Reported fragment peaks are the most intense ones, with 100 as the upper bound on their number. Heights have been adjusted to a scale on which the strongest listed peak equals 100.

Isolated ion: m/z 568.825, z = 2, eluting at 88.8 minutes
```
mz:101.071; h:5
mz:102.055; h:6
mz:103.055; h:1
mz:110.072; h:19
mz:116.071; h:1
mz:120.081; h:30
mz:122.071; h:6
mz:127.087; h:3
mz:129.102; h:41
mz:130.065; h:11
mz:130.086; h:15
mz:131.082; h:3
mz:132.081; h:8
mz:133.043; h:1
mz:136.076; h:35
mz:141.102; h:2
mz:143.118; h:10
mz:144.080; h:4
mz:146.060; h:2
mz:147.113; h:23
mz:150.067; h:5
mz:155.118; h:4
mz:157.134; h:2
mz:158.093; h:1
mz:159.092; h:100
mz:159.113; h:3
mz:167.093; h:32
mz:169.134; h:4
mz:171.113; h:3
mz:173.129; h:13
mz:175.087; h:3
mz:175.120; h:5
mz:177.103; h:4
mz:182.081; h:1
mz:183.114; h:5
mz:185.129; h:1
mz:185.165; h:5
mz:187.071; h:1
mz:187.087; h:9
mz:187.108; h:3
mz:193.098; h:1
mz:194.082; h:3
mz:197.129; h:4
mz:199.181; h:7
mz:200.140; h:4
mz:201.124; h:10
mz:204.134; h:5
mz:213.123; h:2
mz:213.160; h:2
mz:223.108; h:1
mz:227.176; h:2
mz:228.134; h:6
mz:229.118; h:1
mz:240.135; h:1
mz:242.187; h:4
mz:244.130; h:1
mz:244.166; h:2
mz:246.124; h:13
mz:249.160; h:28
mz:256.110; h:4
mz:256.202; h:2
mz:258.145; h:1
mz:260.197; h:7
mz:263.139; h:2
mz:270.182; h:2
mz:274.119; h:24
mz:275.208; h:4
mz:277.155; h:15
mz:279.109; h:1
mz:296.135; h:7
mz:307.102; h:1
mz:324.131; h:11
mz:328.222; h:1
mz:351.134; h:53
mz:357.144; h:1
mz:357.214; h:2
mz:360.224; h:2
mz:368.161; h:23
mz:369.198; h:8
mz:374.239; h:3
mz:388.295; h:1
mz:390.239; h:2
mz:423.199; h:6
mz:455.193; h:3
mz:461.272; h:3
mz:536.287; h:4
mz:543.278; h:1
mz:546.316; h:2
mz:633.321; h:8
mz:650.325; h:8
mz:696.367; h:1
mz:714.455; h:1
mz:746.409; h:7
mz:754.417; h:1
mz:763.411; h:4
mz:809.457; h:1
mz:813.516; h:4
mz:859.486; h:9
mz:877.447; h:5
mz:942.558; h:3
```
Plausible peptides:
1) [Carbamidomethyl]-HEVININLK (prob. 75%)
2) H[Carbamidomethyl]EVININLK (prob. 10%)
Localization is not certain.
Measured neutral mass: 1135.635 Da
What each peak is (best match): 129.102: y1-H2O, 167.093: a1, 147.113: y1, 110.072: immonium H, 130.086: y1-NH3, 324.131: b2, 650.325: b5, 260.197: y2, 296.135: a2, 423.199: b3, 102.055: immonium E, 877.447: b7, 813.516: y7, 763.411: b6, 536.287: b4, 242.187: y2-H2O, 374.239: y3, 942.558: y8, 357.214: y3-NH3, 244.166: y4 2+, 714.455: y6

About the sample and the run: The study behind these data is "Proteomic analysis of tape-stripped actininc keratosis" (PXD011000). organism=Homo sapiens. Experimental condition: material: skin stratum corneum (tape strip); clinical group: actinic keratosis lesion. Proteins were proteolysed with trypsin. Instrument: Q Exactive (fragmentation by HCD).